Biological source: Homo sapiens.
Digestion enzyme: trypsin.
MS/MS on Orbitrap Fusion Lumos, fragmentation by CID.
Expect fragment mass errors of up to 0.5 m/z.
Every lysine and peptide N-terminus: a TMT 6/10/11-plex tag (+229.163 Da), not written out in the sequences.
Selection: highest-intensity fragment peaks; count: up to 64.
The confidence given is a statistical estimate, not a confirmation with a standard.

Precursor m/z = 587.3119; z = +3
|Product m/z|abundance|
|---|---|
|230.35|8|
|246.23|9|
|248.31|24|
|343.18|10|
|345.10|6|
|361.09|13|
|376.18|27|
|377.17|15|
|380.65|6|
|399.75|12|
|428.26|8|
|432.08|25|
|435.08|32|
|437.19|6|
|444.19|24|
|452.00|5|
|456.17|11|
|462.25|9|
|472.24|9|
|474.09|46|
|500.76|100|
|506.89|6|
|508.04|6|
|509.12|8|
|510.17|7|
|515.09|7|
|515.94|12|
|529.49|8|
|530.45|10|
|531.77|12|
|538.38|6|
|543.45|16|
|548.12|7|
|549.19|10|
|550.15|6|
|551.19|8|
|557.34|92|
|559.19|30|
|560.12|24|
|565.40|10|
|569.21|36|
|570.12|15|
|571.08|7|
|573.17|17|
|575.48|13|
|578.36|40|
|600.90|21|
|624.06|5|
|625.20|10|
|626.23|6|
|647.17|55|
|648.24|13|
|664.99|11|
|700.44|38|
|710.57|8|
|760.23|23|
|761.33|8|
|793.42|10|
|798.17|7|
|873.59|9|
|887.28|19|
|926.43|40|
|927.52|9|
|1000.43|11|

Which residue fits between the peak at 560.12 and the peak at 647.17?
Observed 87.05, residue mass 87.03, matched to serine (S).

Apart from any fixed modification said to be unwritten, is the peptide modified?
Nope.

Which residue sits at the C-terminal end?
Arginine, i.e. R.

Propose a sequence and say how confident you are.
1. PMEAASAILSQADAR - 99%

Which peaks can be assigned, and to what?
y3 361.09, y4 432.08, y5 560.12, y6 647.17, y7 760.23, y7^2 380.65, y8^2 437.19, b7 887.28, b7^2 444.19, b8 1000.43, b8^2 500.76, b9^2 557.34, b10^2 600.90, b11^2 664.99, b12^2 700.44, b14^2 793.42, y8-H2O^2 428.26, y12-H2O^2 578.36, b3-H2O 569.21, b7-H2O^2 435.08, b9-H2O^2 548.12, a3 559.19, b3-H2O iso1 570.12, y6 iso1 648.24, y7 iso1 761.33